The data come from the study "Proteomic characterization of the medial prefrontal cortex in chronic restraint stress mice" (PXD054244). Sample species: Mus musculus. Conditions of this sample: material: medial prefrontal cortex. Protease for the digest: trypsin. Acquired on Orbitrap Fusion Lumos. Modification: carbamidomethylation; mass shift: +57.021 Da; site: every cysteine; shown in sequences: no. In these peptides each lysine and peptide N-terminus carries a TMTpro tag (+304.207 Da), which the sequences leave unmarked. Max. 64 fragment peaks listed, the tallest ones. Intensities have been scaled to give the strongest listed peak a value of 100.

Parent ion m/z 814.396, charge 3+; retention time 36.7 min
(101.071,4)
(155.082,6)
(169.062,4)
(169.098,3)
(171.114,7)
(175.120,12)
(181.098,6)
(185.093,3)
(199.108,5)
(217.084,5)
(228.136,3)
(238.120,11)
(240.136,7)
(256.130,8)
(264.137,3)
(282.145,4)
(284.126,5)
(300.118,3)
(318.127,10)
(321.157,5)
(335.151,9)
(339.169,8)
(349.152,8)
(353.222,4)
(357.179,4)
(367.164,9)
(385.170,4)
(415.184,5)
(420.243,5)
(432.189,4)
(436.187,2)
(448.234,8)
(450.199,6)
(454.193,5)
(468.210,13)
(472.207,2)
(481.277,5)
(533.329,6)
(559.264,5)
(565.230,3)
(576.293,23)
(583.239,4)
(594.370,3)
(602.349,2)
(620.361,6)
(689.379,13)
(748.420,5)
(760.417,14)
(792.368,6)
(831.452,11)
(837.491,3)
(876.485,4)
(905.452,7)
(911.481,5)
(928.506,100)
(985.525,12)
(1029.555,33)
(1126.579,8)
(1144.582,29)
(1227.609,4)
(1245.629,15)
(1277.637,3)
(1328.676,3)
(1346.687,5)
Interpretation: DLSQQCQGDTVISECLQR, near certain, 99%
Modifications: only the fixed ones | Monoisotopic mass: 2440.1647 Da | Backbone bonds with an ion: 10 of 17 | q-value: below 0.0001 | Protein match: Arf-GAP with coiled-coil, ANK repeat and PH domain-containing protein (Acap3, Q6NXL5) | Position in protein: 63-80 | Neutral mass: 2440.166 Da
Assigned peaks:
immonium Q: 101.071
y1: 175.120
b1: 420.243
b2: 533.329
y4-17: 559.264
y4: 576.293
b3-18: 602.349
b3: 620.361
b4: 748.420
y6: 792.368
b5: 876.485
y7: 905.452
y11: 1277.637